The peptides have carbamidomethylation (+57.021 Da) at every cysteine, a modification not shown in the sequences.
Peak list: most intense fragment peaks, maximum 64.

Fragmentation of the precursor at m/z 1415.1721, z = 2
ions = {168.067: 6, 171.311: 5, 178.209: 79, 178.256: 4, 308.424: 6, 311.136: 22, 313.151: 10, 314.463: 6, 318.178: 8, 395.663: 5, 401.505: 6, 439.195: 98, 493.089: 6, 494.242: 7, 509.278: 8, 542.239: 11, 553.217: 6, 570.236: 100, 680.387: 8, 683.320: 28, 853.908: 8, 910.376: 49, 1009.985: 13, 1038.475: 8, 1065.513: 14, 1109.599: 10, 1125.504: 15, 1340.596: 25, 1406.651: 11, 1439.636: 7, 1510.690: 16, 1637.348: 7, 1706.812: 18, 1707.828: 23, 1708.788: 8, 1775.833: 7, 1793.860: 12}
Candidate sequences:
- (-17.03)-QAQQMIQPQSPVAVSQSKPGCYDNGK, confident, 99%
Modified residues: cyclisation to pyroglutamate on the N-terminus | Formula: C119H189N35O41S2 | Theoretical neutral mass: 2828.3222 Da | Precursor mass error: +2.6 ppm | Matched intensity: 71% | Backbone bonds with an ion: 13 of 25 | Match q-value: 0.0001 | Protein's organism: Macaca mulatta | Observed mass: 2828.330 Da | Order not shown by the fragments: Q1-Q3, P8-Q9, P11-V12, A13-V14, S15-Q16, P19-D23, N24-K26
Fragment matches:
m/z 311.14: b3+
m/z 313.15: PQS internal
m/z 318.18: y3+
m/z 439.20: b4+
m/z 542.24: a5+
m/z 570.24: b5+
m/z 683.32: b6+
m/z 853.91: y16++
m/z 910.38: y8+
m/z 1009.99: y19++
m/z 1038.48: y9+
m/z 1125.50: y10+
m/z 1340.60: y12+
m/z 1406.65: p-NH3++
m/z 1510.69: y14+
m/z 1706.81: y16+
m/z 1707.83: y16+ iso1
m/z 1775.83: y17-H2O+
m/z 1793.86: y17+

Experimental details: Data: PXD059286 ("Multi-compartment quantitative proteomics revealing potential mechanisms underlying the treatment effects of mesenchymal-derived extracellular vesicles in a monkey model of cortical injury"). Sampled organism(s): Macaca mulatta. Cleaved with trypsin. Acquisition details: instrument Orbitrap Fusion Lumos, fragmentation HCD.